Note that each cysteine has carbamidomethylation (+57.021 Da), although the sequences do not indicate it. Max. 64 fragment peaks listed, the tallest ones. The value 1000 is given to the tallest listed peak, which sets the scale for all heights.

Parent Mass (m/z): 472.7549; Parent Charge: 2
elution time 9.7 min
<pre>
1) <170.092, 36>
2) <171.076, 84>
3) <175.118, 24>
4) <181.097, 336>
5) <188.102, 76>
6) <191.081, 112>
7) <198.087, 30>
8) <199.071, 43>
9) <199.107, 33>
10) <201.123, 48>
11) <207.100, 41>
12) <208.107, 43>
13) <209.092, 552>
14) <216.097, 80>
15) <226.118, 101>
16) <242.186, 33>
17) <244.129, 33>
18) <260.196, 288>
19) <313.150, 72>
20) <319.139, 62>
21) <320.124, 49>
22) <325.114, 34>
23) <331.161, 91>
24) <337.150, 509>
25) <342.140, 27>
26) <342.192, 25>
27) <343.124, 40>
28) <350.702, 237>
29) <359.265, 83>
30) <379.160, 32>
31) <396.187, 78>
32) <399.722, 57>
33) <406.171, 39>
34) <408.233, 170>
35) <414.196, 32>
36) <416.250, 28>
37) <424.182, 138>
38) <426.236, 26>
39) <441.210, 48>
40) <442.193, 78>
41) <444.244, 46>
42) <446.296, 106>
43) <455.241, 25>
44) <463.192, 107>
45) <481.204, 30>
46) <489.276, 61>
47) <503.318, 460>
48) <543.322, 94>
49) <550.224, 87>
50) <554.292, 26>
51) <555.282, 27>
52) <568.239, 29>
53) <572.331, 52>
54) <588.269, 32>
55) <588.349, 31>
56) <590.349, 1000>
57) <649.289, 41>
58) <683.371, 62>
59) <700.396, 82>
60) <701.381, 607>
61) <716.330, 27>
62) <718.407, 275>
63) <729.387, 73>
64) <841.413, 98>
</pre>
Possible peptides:
1. EPQSGSVIK (prob. 99%)
Modified residues: none
Mass error: -2.3 ppm
Intensity explained: 71%
Bonds covered: 7 of 8
Observed mass: 943.495 Da
Residues whose order the peaks leave open: I8-K9
Marked peaks: 188.102 (QS-CO internal), 198.087 (QS-H2O internal), 199.107 (a2), 209.092 (b2-H2O), 216.097 (QS internal), 226.118 (PQ internal), 242.186 (y2-H2O), 244.129 (GSV internal), 260.196 (y2), 313.150 (PQS internal), 331.161 (SGSV internal), 337.150 (b3-H2O), 350.702 (y7-H2O 2+), 359.265 (y3), 399.722 (y8-NH3 2+), 408.233 (y8 2+), 414.196 (a4), 424.182 (b4-H2O), 442.193 (b4), 446.296 (y4), 481.204 (b5-H2O), 503.318 (y5), 568.239 (b6-H2O), 590.349 (y6), 700.396 (y7-H2O), 701.381 (y7-NH3), 718.407 (y7)

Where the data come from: Sample from Saccharomyces cerevisiae. Recorded for this sample: strain: BY4741; material: isolated vacuoles; genotype: vps35 deletion; time: stationary phase. The protein sample was treated with trypsin for digestion. Instrument: Orbitrap Eclipse, HCD.